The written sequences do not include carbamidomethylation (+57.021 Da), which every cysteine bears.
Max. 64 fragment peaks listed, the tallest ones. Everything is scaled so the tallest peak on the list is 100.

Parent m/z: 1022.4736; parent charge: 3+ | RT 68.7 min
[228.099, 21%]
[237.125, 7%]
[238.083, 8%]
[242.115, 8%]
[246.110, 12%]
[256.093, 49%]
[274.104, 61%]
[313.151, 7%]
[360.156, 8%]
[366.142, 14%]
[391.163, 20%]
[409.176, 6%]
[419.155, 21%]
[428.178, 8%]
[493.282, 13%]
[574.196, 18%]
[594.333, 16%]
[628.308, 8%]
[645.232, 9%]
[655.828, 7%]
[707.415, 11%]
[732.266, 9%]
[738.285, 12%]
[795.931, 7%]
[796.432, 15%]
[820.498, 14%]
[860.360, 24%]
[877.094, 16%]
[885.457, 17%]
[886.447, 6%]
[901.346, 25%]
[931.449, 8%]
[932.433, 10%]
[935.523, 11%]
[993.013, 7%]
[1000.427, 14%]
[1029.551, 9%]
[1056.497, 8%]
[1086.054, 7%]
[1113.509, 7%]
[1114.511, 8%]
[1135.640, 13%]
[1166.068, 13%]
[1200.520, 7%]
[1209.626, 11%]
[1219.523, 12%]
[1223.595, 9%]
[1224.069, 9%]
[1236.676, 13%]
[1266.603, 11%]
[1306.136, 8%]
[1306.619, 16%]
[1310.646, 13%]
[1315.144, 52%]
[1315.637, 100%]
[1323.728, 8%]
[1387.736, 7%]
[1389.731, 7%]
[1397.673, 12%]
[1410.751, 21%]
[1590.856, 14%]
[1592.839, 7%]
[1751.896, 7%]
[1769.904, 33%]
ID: DGTYPSNCDASKPFDSSTISDLLTSMKK, 99%
Monoisotopic mass: 3064.4005 Da
Share of listed intensity explained: 60%
Cleavages seen: 16 of 27
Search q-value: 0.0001
From protein: Ribonuclease 1 (RNS1, P42813)
Observed mass: 3064.399 Da
Residues whose order the peaks leave open: D1-T3, S6-N7, D9-A10, S11-K12, P13-D15, I19-S20, S25-K28
Fragment ions: 1315.637 -> y24²⁺ 13C; 274.104 -> b3; 1315.144 -> y24²⁺; 256.093 -> b3-H2O; 1769.904 -> y16; 1410.751 -> y13; 419.155 -> b4-H2O; 574.196 -> internal-PSNCD; 885.457 -> y16²⁺; 594.333 -> y5; 1306.619 -> y24-NH3²⁺; 820.498 -> y7; 1135.640 -> y10; 1236.676 -> y11; 1166.068 -> y21²⁺; 493.282 -> y4; 246.110 -> a3; 707.415 -> y6; 935.523 -> y8; 1266.603 -> y23²⁺; 645.232 -> internal-PSNCDA; 931.449 -> y25³⁺; 360.156 -> internal-PFD; 1323.728 -> y12; 1306.136 -> y24-H2O²⁺; 1086.054 -> y20²⁺; 993.013 -> y18²⁺; 1751.896 -> y16-H2O

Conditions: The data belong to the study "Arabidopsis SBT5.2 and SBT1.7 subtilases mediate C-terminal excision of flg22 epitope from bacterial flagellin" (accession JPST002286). Recorded for this sample: organism: Arabidopsis thaliana; strain: Columbia; material: submerged culture medium; genotype: wild type; medium: B5 liquid medium with 1% sucrose; extract: Lys-C/trypsin digest. Cleavage enzyme: trypsin. Which instrument and fragmentation? Q Exactive and HCD.